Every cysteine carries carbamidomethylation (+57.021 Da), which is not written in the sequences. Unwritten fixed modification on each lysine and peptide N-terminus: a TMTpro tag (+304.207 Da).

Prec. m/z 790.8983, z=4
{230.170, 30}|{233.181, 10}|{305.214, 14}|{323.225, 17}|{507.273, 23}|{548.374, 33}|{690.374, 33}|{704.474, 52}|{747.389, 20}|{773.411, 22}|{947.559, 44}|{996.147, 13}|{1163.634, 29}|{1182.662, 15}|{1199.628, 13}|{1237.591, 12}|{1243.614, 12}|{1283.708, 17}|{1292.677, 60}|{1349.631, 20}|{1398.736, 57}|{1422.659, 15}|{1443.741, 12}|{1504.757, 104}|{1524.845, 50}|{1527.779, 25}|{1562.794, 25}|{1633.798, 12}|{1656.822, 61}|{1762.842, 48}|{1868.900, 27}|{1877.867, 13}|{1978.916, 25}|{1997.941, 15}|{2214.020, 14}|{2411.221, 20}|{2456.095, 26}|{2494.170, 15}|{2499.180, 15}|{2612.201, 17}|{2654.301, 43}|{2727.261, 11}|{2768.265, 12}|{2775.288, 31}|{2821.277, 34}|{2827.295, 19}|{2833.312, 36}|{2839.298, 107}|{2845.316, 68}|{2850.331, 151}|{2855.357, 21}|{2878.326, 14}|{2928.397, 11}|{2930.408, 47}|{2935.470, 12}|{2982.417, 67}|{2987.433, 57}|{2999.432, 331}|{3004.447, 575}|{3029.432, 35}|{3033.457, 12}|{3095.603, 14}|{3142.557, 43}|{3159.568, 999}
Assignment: SDNEKTDEEPDESEAGDRPK (99%)
PTMs: only the fixed ones
Chemical formula: C112[13C]21H213N29[15N]6O52
Calculated mass: 3159.5625 Da
Mass error: +0.5 ppm
Intensity explained: 20%
Backbone bonds with an ion: 12 of 19
Observed mass: 3159.564 Da
Ions assigned:
y2	548.37
y3	704.47
y6	947.56
y8	1163.63
y9	1292.68
y11	1504.76
y12	1633.80
y13	1762.84
y14	1877.87
y15	1978.92
y16	2411.22
y18	2654.30
b2	507.27
b5	1182.66
b6	1283.71
b7	1398.74
b8	1527.78
b9	1656.82
b11	1868.90
b12	1997.94
b14	2214.02
whole tag	305.21

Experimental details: The sample was taken from Rattus norvegicus. Sample details: material: hippocampus; time: young adult (8 weeks old at start); tmt mix: ethanol gavage and water gavage rats; fraction: 8. For digestion, trypsin was used. Recorded on Q Exactive HF.